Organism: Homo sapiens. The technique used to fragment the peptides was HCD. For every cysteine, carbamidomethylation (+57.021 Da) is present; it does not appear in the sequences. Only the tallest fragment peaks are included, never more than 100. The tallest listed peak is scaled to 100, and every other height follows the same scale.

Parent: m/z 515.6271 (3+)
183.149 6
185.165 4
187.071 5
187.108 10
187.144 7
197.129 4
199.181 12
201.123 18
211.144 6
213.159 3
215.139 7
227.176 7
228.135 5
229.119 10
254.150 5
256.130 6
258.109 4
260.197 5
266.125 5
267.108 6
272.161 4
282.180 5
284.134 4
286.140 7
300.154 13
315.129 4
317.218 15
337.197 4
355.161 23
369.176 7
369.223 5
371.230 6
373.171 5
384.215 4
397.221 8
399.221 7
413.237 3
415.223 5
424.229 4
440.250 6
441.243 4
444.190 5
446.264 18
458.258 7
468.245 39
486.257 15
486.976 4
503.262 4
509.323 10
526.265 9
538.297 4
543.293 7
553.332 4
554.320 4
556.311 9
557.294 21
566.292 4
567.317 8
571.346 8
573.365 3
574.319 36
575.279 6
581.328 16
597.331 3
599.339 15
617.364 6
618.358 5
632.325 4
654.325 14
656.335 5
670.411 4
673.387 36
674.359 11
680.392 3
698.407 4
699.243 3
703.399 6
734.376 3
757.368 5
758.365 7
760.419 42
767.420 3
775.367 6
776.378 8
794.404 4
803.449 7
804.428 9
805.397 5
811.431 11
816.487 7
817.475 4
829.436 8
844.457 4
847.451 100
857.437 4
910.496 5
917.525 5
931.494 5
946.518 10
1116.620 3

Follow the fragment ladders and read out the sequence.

The 3+ precursor at m/z 515.6271 corresponds to a neutral mass of 1543.859 Da.

Take water plus a proton (19.018) as the start and read the y series from the C-terminus:
y2 260.197: +241.179 = a gap (could be K + L/I, in either order)
y3 317.218: +57.021 = G
y4 446.264: +129.046 = E
y5 574.319: +128.055 = Q
y6 673.387: +99.068 = V
y7 760.419: +87.032 = S
y8 847.451: +87.032 = S
y9 946.518: +99.067 = V
y11 1116.620: +170.102 = a gap (could be A + V, or G + L/I, in either order)
The gap from the last y ion to the whole peptide (MH+) is 428.25, which corresponds to a gap (residues unknown)

The b series goes from the N-terminus, and its starting value is a proton (1.007):
b2 201.123: +200.116 = a gap (could be L/I + S, or T + V, in either order)
b 486.257: +285.134 = a gap (could be E + R, or V + W, in either order)
b 599.339: +113.082 = L/I
b 698.407: +99.068 = V

Given the precursor mass, the b ion at 201.123 and the y ion at 1116.620 break bonds that are 228.13 apart: a gap (residues unknown)
Given the precursor mass, the b ion at 486.257 and the y ion at 1116.620 break bonds that are 57.00 apart: G

These singly charged ions give only part of the sequence: [gap 200.116][gap 228.13]GLVSSVQEG[gap 241.179]. Any L could be I.

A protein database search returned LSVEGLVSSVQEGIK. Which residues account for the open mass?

200.116 = LS (calculated 200.116)
228.13 = VE (calculated 228.111)
241.179 = IK (calculated 241.179)
Whole peptide: calculated 1543.846 Da, measured 1543.859.

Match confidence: 99%
Marked peaks: 185.17 internal LV-CO; 187.07 internal EG; 187.11 internal SV; 201.12 b2; 213.16 internal LV; 228.14 internal VQ; 229.12 internal VE; 258.11 internal QE; 260.20 y2; 282.18 b3-H2O; 286.14 internal VEG; 300.15 internal EGL; 315.13 internal QEG; 317.22 y3; 337.20 y6(2+); 373.17 internal SVEG; 399.22 internal VEGL; 415.22 y8-H2O(2+); 424.23 y8(2+); 446.26 y4; 458.26 a5; 468.25 b5-H2O; 486.26 b5; 556.31 y5-H2O; 557.29 y5-NH3; 571.35 a6; 574.32 y5; 581.33 b6-H2O; 599.34 b6; 670.41 a7; 673.39 y6; 680.39 b7-H2O; 698.41 b7; 760.42 y7; 829.44 y8-H2O; 847.45 y8; 946.52 y9; 1116.62 y11